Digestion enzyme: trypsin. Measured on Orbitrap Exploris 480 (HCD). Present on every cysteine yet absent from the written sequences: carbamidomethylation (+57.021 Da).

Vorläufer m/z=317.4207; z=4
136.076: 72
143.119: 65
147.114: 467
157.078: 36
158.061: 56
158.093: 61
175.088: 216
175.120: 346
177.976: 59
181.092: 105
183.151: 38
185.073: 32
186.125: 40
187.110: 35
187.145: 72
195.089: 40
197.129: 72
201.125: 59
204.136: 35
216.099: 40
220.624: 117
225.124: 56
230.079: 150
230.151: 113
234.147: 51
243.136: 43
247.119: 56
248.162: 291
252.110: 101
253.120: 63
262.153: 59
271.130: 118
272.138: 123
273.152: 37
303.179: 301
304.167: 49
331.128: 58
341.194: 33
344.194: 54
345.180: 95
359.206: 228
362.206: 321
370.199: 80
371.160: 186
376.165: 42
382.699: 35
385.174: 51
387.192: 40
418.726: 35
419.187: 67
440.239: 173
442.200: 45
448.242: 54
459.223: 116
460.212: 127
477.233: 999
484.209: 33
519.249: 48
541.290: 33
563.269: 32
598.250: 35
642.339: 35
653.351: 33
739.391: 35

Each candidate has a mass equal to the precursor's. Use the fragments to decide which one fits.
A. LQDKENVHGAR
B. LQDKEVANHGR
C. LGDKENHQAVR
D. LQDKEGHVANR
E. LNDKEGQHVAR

A

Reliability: firm, 99%
Assigned peaks:
175.120	y1
303.179	y3
440.239	y4
220.624	y4^2
158.093	y1-NH3
225.124	b2-NH3
304.167	y8^3
382.699	y7-H2O^2
653.351	y6